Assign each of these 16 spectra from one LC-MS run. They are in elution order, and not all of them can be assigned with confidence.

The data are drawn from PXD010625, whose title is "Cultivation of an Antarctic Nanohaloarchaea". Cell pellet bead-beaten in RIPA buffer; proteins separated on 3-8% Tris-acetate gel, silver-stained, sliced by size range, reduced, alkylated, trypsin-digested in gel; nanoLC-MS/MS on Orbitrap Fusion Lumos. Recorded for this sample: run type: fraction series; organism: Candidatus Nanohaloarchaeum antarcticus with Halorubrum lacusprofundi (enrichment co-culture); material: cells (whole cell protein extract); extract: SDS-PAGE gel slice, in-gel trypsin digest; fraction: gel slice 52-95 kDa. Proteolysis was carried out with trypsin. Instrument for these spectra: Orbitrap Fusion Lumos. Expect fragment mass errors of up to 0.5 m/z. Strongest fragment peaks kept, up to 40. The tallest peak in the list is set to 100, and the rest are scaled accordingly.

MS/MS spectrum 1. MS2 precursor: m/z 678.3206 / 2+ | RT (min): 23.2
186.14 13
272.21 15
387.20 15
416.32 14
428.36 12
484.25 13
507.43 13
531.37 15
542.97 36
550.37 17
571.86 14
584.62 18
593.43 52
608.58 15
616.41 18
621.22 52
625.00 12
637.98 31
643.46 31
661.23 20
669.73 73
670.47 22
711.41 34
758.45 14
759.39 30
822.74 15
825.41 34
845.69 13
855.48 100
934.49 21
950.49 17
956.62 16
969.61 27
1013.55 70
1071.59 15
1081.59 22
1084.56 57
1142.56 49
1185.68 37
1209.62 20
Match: N(deam)GVDNPHAQFQK
Confidence in the match: strong
Runners-up: none
Peak assignments: 550.37 y4 | 758.45 y6 | 855.48 y7 | 428.36 y7++ | 969.61 y8 | 1084.56 y9 | 542.97 y9++ | 272.21 b3 | 387.20 b4 | 934.49 b9 | 1081.59 b10 | 1209.62 b11 | 484.25 b5-NH3 | 621.22 y11++ or y5 | 669.73 precursor-H2O++

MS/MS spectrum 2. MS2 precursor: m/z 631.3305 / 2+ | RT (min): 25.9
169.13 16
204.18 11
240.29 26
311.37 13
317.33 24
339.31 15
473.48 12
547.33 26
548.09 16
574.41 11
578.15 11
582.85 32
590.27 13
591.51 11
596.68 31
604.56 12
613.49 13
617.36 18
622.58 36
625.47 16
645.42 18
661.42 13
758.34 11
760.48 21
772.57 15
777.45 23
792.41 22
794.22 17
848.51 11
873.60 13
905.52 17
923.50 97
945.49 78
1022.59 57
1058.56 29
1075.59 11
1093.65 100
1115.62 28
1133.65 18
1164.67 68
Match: PAAVYDRGDLGK
Confidence in the match: very strong
Runners-up: none
Cleavage: one end was not made by the enzyme
Peak assignments: 204.18 y2 | 317.33 y3 | 645.42 y6 | 760.48 y7 | 923.50 y8 | 1022.59 y9 | 1093.65 y10 | 547.33 y10++ | 1164.67 y11 | 582.85 y11++ | 169.13 b2 | 240.29 b3 | 339.31 b4 | 617.36 b6 | 945.49 b9 | 473.48 b9++ | 1058.56 b10 | 1115.62 b11 | 905.52 y8-H2O | 1075.59 y10-H2O | 622.58 precursor-H2O++

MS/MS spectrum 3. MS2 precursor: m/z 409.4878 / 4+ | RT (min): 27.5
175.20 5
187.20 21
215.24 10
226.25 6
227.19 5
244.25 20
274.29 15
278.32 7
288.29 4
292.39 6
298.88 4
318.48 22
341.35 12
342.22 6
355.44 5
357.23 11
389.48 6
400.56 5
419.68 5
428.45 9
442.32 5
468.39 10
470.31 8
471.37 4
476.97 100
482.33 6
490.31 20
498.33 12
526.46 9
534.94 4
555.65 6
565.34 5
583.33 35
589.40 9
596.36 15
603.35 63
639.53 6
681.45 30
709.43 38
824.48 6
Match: LKDPEVPIRDNLPK isolated at M+1
Confidence in the match: very strong
Runners-up: none
Peak assignments: 244.25 y2 | 428.45 y7++ | 476.97 y8++ | 318.48 y8+++ | 526.46 y9++ | 583.33 b5 | 292.39 b5++ | 226.25 y2-H2O | 565.34 b5-H2O | 357.23 y3 or b3

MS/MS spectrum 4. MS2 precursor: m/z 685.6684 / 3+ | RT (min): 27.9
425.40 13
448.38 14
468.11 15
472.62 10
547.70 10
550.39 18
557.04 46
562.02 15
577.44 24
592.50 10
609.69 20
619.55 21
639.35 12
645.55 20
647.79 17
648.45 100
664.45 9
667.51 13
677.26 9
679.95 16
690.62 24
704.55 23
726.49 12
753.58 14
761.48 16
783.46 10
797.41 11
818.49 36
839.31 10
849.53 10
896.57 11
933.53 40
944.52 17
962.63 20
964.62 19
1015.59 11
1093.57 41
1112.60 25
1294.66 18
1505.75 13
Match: (cam)-KGIGHPDSIC(cam)DGIAESVSR
Confidence in the match: weak
Runners-up: KGIGH(cam)PDSIC(cam)DGIAESVSR, very weak
Peak assignments, taking the likeliest candidate: 448.38 y4 | 577.44 y5 | 648.45 y6 | 761.48 y7 | 818.49 y8 | 933.53 y9 | 1093.57 y10 | 1505.75 y14 | 753.58 y14++ | 550.39 b5 | 849.53 b8 | 425.40 b8++ | 962.63 b9 | 562.02 b10++ | 619.55 b11++ | 1294.66 b12 | 704.55 b13++ | 647.79 b12++ or y12++ | 679.95 precursor-H2O+++

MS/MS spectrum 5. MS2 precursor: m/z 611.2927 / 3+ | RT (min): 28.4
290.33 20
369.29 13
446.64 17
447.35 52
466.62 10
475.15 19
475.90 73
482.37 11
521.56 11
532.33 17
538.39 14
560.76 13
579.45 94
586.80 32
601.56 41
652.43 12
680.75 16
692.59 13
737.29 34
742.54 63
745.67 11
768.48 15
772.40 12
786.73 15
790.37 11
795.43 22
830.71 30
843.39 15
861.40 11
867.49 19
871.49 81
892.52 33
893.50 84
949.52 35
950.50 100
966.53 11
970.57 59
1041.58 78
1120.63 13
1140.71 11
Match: DGSSTENVAVEYPIGHR isolated at M+1
Confidence in the match: very strong
Runners-up: none
Peak assignments: 369.29 y3 | 482.37 y4 | 579.45 y5 | 290.33 y5++ | 742.54 y6 | 871.49 y7 | 970.57 y8 | 1041.58 y9 | 521.56 y9++ | 1140.71 y10 | 692.59 y12++ | 786.73 y14++ | 790.37 b8 | 861.40 b9 | 772.40 b8-H2O | 843.39 b9-H2O

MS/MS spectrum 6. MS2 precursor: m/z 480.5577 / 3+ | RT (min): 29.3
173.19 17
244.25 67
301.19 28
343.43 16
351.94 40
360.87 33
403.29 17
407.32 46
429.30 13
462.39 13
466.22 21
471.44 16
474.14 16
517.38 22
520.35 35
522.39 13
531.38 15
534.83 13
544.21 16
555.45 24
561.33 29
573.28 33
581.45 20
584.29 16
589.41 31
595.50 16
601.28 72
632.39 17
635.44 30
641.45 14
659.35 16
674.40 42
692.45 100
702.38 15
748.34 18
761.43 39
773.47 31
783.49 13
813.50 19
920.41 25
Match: YHQN(deam)GFGDLYPK
Confidence in the match: strong
Runners-up: none
Peak assignments: 244.25 y2 | 407.32 y3 | 520.35 y4 | 635.44 y5 | 692.45 y6 | 301.19 b2 | 429.30 b3 | 544.21 b4 | 601.28 b5 | 748.34 b6 | 403.29 b7++ | 920.41 b8 | 517.38 b9++ | 561.33 y10-H2O++ | 584.29 b5-NH3 | 573.28 a5

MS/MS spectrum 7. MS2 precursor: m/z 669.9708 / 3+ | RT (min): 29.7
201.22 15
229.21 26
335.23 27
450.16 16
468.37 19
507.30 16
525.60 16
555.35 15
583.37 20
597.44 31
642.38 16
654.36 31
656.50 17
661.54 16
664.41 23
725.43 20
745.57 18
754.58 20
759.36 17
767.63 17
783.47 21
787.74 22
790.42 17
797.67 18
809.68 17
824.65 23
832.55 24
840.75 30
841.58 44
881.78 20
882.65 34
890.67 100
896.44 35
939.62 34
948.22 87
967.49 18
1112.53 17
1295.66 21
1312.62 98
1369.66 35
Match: LDVSSH(cam)PFTAGNQFDC(cam)R
Confidence in the match: moderate
Runners-up: none
Peak assignments: 335.23 y2 | 450.16 y3 | 597.44 y4 | 725.43 y5 | 896.44 y7 | 967.49 y8 | 1312.62 y11 | 797.67 y13++ | 840.75 y14++ | 890.67 y15++ | 948.22 y16++ | 229.21 b2 | 1112.53 b10 | 642.38 b12++ | 1295.66 y11-NH3 | 201.22 a2 | 664.41 precursor-H2O+++

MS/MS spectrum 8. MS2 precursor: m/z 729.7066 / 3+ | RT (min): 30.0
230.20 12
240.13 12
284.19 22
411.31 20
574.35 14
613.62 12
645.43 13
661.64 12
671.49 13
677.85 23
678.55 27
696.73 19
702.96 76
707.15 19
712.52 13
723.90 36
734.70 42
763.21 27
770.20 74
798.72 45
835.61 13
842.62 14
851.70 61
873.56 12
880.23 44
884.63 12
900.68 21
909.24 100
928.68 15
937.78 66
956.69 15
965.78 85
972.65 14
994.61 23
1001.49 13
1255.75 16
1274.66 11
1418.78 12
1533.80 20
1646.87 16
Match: E(cam)AIDYALANDRDSVTLVHK
Confidence in the match: weak
Runners-up: (cam)-EAIDYALANDRDSVTLVHK, very weak
Peak assignments, taking the likeliest candidate: 284.19 y2 | 696.73 y6 | 677.85 y12++ | 734.70 y13++ | 770.20 y14++ | 851.70 y15++ | 909.24 y16++ | 965.78 y17++ | 645.43 b11++ | 702.96 b12++ | 842.62 y15-H2O++ | 956.69 y17-H2O++ | 240.13 b2-H2O | 230.20 a2 | 1001.49 y18++ or b9-NH3 | 723.90 precursor-H2O+++

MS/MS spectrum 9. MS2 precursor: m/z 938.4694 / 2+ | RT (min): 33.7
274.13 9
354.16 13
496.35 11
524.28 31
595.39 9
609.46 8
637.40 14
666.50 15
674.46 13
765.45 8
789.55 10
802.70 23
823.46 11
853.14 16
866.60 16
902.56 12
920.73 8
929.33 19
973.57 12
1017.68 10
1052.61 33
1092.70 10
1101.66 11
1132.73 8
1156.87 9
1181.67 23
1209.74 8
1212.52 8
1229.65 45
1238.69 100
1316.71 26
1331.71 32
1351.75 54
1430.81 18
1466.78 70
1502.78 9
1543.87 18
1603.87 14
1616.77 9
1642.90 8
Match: AVTHDIGEWTVAVTYGR isolated at M+1
Confidence in the match: strong
Runners-up: none
Peak assignments: 496.35 y4 | 595.39 y5 | 666.50 y6 | 765.45 y7 | 866.60 y8 | 1052.61 y9 | 1181.67 y10 | 1238.69 y11 | 1351.75 y12 | 1466.78 y13 | 1603.87 y14 | 802.70 y14++ | 853.14 y15++ | 902.56 y16++ | 524.28 b5 | 637.40 b6 | 823.46 b8 | 1209.74 b11 | 1092.70 b10-H2O | 609.46 a6 | 929.33 precursor-H2O++

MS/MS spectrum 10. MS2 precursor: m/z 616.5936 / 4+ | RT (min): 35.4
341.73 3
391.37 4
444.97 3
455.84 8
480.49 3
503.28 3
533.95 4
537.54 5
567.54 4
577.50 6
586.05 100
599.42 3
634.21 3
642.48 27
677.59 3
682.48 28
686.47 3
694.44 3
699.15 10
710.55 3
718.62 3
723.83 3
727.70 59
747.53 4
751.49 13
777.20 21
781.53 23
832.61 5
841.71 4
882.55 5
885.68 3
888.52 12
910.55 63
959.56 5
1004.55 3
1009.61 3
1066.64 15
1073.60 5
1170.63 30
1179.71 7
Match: TVRPIDVEVGLLPNAHGSALFTR isolated at M+1
Confidence in the match: very strong
Runners-up: none
Peak assignments: 694.44 y6 | 751.49 y7 | 888.52 y8 | 444.97 y8++ | 959.56 y9 | 480.49 y9++ | 1073.60 y10 | 1170.63 y11 | 586.05 y11++ | 642.48 y12++ | 699.15 y13++ | 727.70 y14++ | 777.20 y15++ | 841.71 y16++ | 567.54 b5 | 682.48 b6 | 341.73 b6++ | 781.53 b7 | 910.55 b8 | 455.84 b8++ | 1009.61 b9 | 1066.64 b10 | 533.95 b10++ | 1179.71 b11 | 832.61 y16-H2O++ | 686.47 b13-H2O++

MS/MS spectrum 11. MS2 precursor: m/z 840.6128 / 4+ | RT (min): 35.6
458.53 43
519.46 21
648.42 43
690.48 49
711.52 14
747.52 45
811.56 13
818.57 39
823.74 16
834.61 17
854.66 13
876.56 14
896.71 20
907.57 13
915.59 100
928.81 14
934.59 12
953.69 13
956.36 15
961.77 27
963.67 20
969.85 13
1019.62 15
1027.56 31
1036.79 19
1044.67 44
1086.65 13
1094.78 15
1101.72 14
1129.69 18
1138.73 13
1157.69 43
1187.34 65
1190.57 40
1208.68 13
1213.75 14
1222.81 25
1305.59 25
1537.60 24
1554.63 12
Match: DADSWEDHAYDTMKGSDYLGDAPAVEALC(cam)R isolated at M+1
Confidence in the match: very strong
Runners-up: none
Peak assignments: 519.46 y4 | 648.42 y5 | 747.52 y6 | 818.57 y7 | 915.59 y8 | 458.53 y8++ | 1101.72 y10 | 956.36 b8 | 1190.57 b10 | 1305.59 b11 | 1537.60 b13 | 1044.67 b18++ | 1129.69 b20++ | 1187.34 b21++ | 1222.81 b22++ | 1157.69 y21-H2O++ | 896.71 b16-H2O++ | 1213.75 b22-H2O++ | 1027.56 y19++ or b9

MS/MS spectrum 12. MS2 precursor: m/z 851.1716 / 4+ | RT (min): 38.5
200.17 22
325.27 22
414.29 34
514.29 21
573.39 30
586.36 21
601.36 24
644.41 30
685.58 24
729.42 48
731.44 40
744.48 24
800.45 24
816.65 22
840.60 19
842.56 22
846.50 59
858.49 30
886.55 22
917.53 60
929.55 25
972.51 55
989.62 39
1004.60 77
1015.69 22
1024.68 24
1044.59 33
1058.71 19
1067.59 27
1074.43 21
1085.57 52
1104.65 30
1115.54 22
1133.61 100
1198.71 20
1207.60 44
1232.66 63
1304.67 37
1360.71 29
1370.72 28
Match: AQSLASGELDIIDGLGAQSSQQVESADSAE(cam)LVR
Confidence in the match: moderate
Runners-up: none
Peak assignments: 573.39 y4 | 644.41 y5 | 731.44 y6 | 846.50 y7 | 917.53 y8 | 1004.60 y9 | 1133.61 y10 | 1232.66 y11 | 1360.71 y12 | 200.17 b2 | 744.48 b8 | 972.51 b10 | 1198.71 b12 | 1370.72 b14 | 1115.54 y10-H2O | 1067.59 b11-H2O | 1085.57 b11 or b22++

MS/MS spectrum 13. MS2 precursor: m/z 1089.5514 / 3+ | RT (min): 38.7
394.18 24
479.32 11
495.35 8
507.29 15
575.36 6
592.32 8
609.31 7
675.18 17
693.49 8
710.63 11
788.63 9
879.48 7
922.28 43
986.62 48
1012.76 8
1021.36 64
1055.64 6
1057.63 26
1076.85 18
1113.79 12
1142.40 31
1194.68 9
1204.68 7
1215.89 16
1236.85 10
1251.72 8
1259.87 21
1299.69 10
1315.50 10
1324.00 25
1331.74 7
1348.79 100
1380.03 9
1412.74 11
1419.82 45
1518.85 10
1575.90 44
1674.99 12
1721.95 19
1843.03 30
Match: YDDLIESFGGQPTPAVGVAPGHAPLSLLC(cam)QR isolated at M+1
Confidence in the match: very strong
Runners-up: none
Peak assignments: 986.62 y8 | 1057.63 y9 | 1194.68 y10 | 1251.72 y11 | 1348.79 y12 | 1419.82 y13 | 710.63 y13++ | 1518.85 y14 | 1575.90 y15 | 788.63 y15++ | 1674.99 y16 | 1843.03 y18 | 922.28 y18++ | 1021.36 y20++ | 1113.79 y22++ | 1142.40 y23++ | 1215.89 y24++ | 1324.00 y26++ | 1380.03 y27++ | 394.18 b3 | 507.29 b4 | 1331.74 y12-NH3 | 1236.85 b25-H2O++ | 479.32 a4 | 592.32 a5 | 675.18 y12++ or y20-H2O+++

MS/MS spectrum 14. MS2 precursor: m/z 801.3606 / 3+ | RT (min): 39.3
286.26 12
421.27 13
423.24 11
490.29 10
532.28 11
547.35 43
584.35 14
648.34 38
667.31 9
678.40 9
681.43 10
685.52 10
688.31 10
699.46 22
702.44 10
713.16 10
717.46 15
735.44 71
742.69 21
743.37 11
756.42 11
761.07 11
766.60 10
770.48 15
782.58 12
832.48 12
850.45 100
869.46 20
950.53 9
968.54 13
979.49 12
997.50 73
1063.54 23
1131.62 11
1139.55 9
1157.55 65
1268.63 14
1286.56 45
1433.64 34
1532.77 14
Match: GLDYYTGVVFEC(cam)FDSTGEVSR isolated at M+1
Confidence in the match: very strong
Runners-up: none
Peak assignments: 490.29 y4 | 547.35 y5 | 648.34 y6 | 735.44 y7 | 850.45 y8 | 997.50 y9 | 1157.55 y10 | 1286.56 y11 | 1433.64 y12 | 717.46 y12++ | 1532.77 y13 | 286.26 b3 | 770.48 b7 | 869.46 b8 | 968.54 b9 | 832.48 y8-H2O | 979.49 y9-H2O | 1139.55 y10-H2O | 950.53 b9-H2O | 421.27 a4 | 584.35 a5

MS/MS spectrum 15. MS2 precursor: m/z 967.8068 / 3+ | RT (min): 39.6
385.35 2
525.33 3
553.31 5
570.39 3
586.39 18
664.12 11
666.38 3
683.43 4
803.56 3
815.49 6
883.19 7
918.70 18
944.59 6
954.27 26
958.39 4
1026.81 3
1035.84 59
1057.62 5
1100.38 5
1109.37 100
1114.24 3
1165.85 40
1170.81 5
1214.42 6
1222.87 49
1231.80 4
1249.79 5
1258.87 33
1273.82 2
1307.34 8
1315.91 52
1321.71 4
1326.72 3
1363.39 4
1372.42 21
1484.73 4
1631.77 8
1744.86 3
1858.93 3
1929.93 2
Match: GVLDANLFYAAC(cam)YDRLLENDSGPAVR isolated at M+2
Confidence in the match: strong
Runners-up: none
Peak assignments: 586.39 y6 | 815.49 y8 | 944.59 y9 | 1057.62 y10 | 1170.81 y11 | 1326.72 y12 | 664.12 y12++ | 883.19 y15++ | 918.70 y16++ | 954.27 y17++ | 1035.84 y18++ | 1109.37 y19++ | 1165.85 y20++ | 1222.87 y21++ | 1315.91 y23++ | 1372.42 y24++ | 385.35 b4 | 570.39 b6 | 1307.34 y23-NH3++ | 553.31 b6-NH3 | 666.38 b7-NH3

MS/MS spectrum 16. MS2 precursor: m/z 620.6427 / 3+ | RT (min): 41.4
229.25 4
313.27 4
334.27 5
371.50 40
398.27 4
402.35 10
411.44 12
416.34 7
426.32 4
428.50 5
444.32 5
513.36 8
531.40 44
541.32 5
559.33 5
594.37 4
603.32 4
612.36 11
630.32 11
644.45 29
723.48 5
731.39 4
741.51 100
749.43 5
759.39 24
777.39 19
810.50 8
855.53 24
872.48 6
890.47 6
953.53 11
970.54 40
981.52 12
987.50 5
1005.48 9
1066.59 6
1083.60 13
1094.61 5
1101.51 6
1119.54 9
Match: N(deam)GTGIDAFIDNPIENLR
Confidence in the match: strong
Runners-up: none
Peak assignments: 402.35 y3 | 531.40 y4 | 644.45 y5 | 741.51 y6 | 371.50 y6++ | 855.53 y7 | 428.50 y7++ | 970.54 y8 | 1083.60 y9 | 444.32 b5 | 559.33 b6 | 630.32 b7 | 777.39 b8 | 890.47 b9 | 1005.48 b10 | 1119.54 b11 | 513.36 y4-H2O | 723.48 y6-H2O | 953.53 y8-NH3 | 1066.59 y9-NH3 | 426.32 b5-H2O | 541.32 b6-H2O | 612.36 b7-H2O | 759.39 b8-H2O | 872.48 b9-H2O | 987.50 b10-H2O | 1101.51 b11-H2O | 416.34 a5